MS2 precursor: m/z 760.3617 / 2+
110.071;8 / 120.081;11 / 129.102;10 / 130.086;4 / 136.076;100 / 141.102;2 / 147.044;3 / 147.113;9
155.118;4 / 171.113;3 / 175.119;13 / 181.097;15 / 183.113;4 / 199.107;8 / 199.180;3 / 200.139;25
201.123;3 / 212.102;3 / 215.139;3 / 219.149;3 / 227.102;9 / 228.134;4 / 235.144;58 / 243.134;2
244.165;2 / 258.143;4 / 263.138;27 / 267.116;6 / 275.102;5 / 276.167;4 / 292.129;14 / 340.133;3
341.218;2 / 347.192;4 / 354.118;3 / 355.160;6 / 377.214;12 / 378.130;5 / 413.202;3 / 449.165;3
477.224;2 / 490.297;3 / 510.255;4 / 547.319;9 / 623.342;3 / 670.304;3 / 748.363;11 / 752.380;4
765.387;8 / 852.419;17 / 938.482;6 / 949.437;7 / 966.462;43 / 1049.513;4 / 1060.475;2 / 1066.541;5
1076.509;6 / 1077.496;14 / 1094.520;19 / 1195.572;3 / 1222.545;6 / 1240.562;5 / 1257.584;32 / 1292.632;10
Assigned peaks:
  175.12 y(1)
  276.17 y(2)
  377.21 y(3)
  490.30 y(4)
  547.32 y(5)
  765.39 y(6)
  852.42 y(7)
  966.46 y(8)
  1094.52 y(9)
  1257.58 y(10)
  263.14 b(2)
  748.36 y(6)-17
  949.44 y(8)-17
  1076.51 y(9)-18
  1077.50 y(9)-17
  1240.56 y(10)-17
  235.14 a(2)
  171.11 GI internal
  215.14 IT internal
  292.13 YQ internal
  136.08 Y immonium
Ranked matches: {"YVYQNSW[Dioxidation]GITTR": "good"}
Mods: dioxidation on W7
Matched intensity: 64%
Precursor neutral mass: 1518.709 Da
Order taken from the database: Y1-V2

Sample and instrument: The study's record names Spodoptera frugiperda and Trichoplusia ni. Experimental condition: strain: Sf21; material: cells; extract: tryptic peptides, high pH reversed-phase prefractionated; method: MaxQuant Andromeda peak list, HCD FTMS. Cleavage enzyme: trypsin. Fragments with a clear isotope pattern were recalculated as singly charged ions.